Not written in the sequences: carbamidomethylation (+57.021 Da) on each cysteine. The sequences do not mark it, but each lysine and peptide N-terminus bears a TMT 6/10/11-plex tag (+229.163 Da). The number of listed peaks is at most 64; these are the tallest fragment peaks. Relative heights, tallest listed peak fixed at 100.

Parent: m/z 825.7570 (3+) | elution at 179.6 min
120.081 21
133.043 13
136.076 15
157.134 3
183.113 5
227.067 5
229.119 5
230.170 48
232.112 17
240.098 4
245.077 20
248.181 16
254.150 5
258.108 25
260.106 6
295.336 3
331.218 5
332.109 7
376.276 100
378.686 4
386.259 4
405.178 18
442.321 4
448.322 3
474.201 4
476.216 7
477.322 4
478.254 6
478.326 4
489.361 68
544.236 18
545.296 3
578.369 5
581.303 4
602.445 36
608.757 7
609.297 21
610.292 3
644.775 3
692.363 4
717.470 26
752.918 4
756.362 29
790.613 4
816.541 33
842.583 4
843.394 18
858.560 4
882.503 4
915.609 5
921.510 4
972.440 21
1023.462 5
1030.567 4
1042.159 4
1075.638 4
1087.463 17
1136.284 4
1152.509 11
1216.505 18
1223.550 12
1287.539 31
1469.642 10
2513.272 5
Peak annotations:
ion	m/z
imm(F)	120.081
imm(C(cam))	133.043
int(ED-H2O)	227.067
int(DL)	229.119
cleaved tag	230.170
int(CV-CO)	232.112
int(ED)	245.077
int(CV)	260.106
b1+	331.218
int(SED)	332.109
y1+	376.276
int(EALC)	474.201
b2+	478.254
y2+	489.361
b3-CH4SO+	545.296
a3+	581.303
y3+	602.445
b3+	609.297
b4-CH4SO+	692.363
y4+	717.470
b4+	756.362
y5+	816.541
b5+	843.394
y6+	915.609
b6+	972.440
b7-CH4SO+	1023.462
y7+	1075.638
b7+	1087.463
b8-CH4SO+	1152.509
b8+	1216.505
b9-CH4SO+	1223.550
b9+	1287.539
Best candidate: TM[Oxidation]MFSEDEALCVVDLLK - 0.95
Mods: oxidation on M2
Chemical formula: C102[13C]8H181N21[15N]2O34S3
Monoisotopic mass: 2474.2513 Da
Mass error: -0.8 ppm
Explained intensity: 74%
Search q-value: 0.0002
Species: Homo sapiens
Precursor neutral mass: 2474.249 Da
Order not shown by the fragments: none

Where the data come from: Species: Homo sapiens. Experimental condition: material: lung tissue; clinical group: never-smoker lung adenocarcinoma without EGFR or ALK alteration; extract: tryptic peptides, high-pH reversed-phase fraction, global proteome; fraction: 21. Protein digestion was performed with trypsin. Peptides were fragmented with HCD and the spectra were recorded on Q Exactive.